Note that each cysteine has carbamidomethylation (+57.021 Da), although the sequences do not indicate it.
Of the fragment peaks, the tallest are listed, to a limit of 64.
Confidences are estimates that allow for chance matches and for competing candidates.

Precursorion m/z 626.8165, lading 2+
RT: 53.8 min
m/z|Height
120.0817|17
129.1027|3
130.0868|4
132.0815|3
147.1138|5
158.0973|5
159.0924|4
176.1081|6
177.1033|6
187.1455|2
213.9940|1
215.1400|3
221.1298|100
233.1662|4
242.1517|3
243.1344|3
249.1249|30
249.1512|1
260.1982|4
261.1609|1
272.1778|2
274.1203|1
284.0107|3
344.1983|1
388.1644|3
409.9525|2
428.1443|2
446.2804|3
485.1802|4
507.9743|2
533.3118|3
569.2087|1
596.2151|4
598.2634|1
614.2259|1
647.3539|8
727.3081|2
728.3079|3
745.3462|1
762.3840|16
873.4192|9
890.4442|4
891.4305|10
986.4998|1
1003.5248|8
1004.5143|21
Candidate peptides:
  TFLQ[+0.9840]DNSWIK, 0.99
Monoisotopic mass: 1251.6136 Da | Precursor mass error: +3.9 ppm | Bonds covered: 8 of 9
What each peak is: immonium F (120.0817) | y1-H2O (129.1027) | y1-NH3 (130.0868) | y1 (147.1138) | immonium W (159.0924) | LQ[+0.9840]-CO internal (215.1400) | a2 (221.1298) | FL-CO internal (233.1662) | LQ[+0.9840] internal (243.1344) | b2 (249.1249) | y2 (260.1982) | FL internal (261.1609) | SW internal (274.1203) | b3-H2O (344.1983) | NSW internal (388.1644) | y3 (446.2804) | y4 (533.3118) | y5 (647.3539) | y6 (762.3840) | y7-H2O (873.4192) | y7 (891.4305) | y8-H2O (986.4998) | y8 (1004.5143)

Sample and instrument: Sample species: Homo sapiens. For digestion, trypsin was used. Fragmented by HCD.